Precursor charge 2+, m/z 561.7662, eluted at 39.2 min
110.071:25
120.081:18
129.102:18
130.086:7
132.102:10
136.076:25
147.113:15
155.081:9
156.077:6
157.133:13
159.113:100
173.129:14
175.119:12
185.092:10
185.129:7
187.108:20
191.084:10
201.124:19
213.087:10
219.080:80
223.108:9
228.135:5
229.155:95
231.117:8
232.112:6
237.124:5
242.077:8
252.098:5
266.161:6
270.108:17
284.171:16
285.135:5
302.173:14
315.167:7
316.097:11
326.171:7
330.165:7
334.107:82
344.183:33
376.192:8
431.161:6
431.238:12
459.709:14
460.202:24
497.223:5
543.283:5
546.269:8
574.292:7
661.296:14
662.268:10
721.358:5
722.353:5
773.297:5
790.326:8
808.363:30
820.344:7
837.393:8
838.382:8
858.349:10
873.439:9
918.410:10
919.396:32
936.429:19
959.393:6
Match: SVQFDDFHK - 99%
PTMs: none
Molecular formula: C51H71N13O16
Cleavages seen: 7 of 8
Organism: Danio rerio
Precursor neutral mass: 1121.518 Da
Cleavage: one end was not made by the enzyme
Residues whose order the peaks leave open: S1-V2
Fragment assignments:
110.071:25 "imm H"
120.081:18 "imm F"
129.102:18 "y1-H2O"
130.086:7 "y1-NH3"
132.102:10 "n/a"
136.076:25 "n/a"
147.113:15 "y1"
155.081:9 "n/a"
156.077:6 "n/a"
157.133:13 "n/a"
159.113:100 "a2"
173.129:14 "n/a"
175.119:12 "n/a"
185.092:10 "n/a"
185.129:7 "n/a"
187.108:20 "b2"
191.084:10 "n/a"
201.124:19 "n/a"
213.087:10 "n/a"
219.080:80 "n/a"
223.108:9 "n/a"
228.135:5 "n/a"
229.155:95 "n/a"
231.117:8 "n/a"
232.112:6 "n/a"
237.124:5 "n/a"
242.077:8 "n/a"
252.098:5 "n/a"
266.161:6 "y2-H2O"
270.108:17 "n/a"
284.171:16 "y2"
285.135:5 "n/a"
302.173:14 "n/a"
315.167:7 "b3"
316.097:11 "n/a"
326.171:7 "n/a"
330.165:7 "n/a"
334.107:82 "n/a"
344.183:33 "n/a"
376.192:8 "n/a"
431.161:6 "n/a"
431.238:12 "y3"
459.709:14 "y7-H2O^2"
460.202:24 "y7-NH3^2"
497.223:5 "n/a"
543.283:5 "n/a"
546.269:8 "y4"
574.292:7 "n/a"
661.296:14 "y5"
662.268:10 "n/a"
721.358:5 "n/a"
722.353:5 "n/a"
773.297:5 "n/a"
790.326:8 "n/a"
808.363:30 "y6"
820.344:7 "n/a"
837.393:8 "n/a"
838.382:8 "n/a"
858.349:10 "n/a"
873.439:9 "n/a"
918.410:10 "y7-H2O"
919.396:32 "y7-NH3"
936.429:19 "y7"
959.393:6 "b8-NH3"

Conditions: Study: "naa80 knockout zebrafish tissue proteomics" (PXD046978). Sample source (organism): Danio rerio. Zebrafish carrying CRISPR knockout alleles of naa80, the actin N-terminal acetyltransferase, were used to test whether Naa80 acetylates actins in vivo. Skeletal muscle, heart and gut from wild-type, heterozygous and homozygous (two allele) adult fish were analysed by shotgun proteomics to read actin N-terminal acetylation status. Recorded for this sample: material: gut; genotype: wild type. Protein digestion was performed with trypsin. Fragment spectra were generated by HCD and measured on Orbitrap Exploris 480.